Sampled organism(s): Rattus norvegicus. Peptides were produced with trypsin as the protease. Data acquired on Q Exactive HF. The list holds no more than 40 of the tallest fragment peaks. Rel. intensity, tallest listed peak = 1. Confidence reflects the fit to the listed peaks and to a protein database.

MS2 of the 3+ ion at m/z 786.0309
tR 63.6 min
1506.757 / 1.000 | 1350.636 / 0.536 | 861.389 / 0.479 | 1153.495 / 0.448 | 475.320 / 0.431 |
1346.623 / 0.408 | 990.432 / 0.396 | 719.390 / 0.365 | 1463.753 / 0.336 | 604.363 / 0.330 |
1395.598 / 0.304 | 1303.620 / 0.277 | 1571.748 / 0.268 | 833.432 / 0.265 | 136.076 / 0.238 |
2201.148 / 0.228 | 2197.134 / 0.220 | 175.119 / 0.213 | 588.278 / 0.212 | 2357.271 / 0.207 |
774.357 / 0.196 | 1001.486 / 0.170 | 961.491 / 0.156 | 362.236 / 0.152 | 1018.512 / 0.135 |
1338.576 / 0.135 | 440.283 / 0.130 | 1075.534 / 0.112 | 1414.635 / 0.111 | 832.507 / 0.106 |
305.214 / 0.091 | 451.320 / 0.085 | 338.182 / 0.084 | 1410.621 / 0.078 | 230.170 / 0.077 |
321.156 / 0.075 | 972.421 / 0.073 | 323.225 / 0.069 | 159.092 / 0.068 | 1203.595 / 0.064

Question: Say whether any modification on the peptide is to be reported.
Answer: Yes - a TMTpro tag on the N-terminus.

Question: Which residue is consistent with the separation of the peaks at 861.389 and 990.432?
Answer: Gap 129.043: glutamate (E), residue mass 129.043.

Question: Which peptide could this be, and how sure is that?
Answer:
#1 (tmtpro)-GLEDNQGGQYESWSYYR (very high)

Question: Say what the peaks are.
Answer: 175.119 y1+ +R; 338.182 y2+ +Y; 588.278 y4+ +SY; 774.357 y5+ +W; 861.389 y6+ +S; 990.432 y7+ +E; 1153.495 y8+ +Y; 1338.576 y10+ +GQ; 1395.598 y11+ +G; 362.236 b1+ +(tmtpro)-G; 475.320 b2+ +L; 604.363 b3+ +E; 719.390 b4+ +D; 833.432 b5+ +N; 961.491 b6+ +Q; 1018.512 b7+ +G; 1075.534 b8+ +G; 1203.595 b9+ +Q; 321.156 y2-NH3+; 972.421 y7-H2O+; 1001.486 b7-NH3+; 136.076 imm(Y); 159.092 imm(W); 305.214 cleaved tag

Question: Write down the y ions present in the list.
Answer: y1, y2, y4, y5, y6, y7, y8, y10 and y11.

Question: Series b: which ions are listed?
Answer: b1, b2, b3, b4, b5, b6, b7, b8 and b9.